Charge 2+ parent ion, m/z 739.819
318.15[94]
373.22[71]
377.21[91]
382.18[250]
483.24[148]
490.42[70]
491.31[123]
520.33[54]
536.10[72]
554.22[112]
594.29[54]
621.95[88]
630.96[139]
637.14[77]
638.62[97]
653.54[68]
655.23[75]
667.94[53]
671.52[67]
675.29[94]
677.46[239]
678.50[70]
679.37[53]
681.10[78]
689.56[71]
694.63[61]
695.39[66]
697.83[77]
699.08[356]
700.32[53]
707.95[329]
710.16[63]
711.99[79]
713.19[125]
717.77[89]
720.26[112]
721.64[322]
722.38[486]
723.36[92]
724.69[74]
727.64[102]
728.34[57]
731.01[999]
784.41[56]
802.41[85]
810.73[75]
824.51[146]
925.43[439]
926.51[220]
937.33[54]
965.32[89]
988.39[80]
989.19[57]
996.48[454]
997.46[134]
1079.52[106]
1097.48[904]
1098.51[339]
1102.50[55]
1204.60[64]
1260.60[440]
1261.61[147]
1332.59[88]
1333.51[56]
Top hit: M[Oxidation]AYTATM[Oxidation]WNTEK
Reliability: 0.99
PTMs: oxidation on M1 and oxidation on M7; Explained intensity: 61%; Backbone bonds with an ion: 9 of 11; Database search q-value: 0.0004; Residues whose order the peaks leave open: M1-A2, T10-E11
Ions assigned: 377.21 (y_3); 491.31 (y_4); 677.46 (y_5); 824.51 (y_6); 925.43 (y_7); 996.48 (y_8); 1097.48 (y_9); 1260.60 (y_10); 630.96 (y_10^2+); 382.18 (b_3); 483.24 (b_4); 554.22 (b_5); 655.23 (b_6); 802.41 (b_7); 988.39 (b_8); 1102.50 (b_9); 1332.59 (b_11); 1079.52 (y_9-18); 621.95 (y_10-18^2+); 784.41 (b_7-18); 731.01 (p-18^2+); 678.50 (y_5 iso1); 926.51 (y_7 iso1); 989.19 (b_8 iso1); 997.46 (y_8 iso1); 1098.51 (y_9 iso1); 1261.61 (y_10 iso1); 1333.51 (b_11 iso1)

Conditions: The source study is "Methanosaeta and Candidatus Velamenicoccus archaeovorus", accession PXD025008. Sample conditions: run type: fraction series; organism: Methanosaeta and Candidatus Velamenicoccus archaeovorus (enrichment culture); material: cells; medium: methanogenic medium with limonene as carbon source; fraction: gel slice 01. Digestion was done with trypsin. The measurements used LTQ Orbitrap Velos as the mass spectrometer and CID for fragmentation. Expect fragment mass errors of up to 0.5 m/z.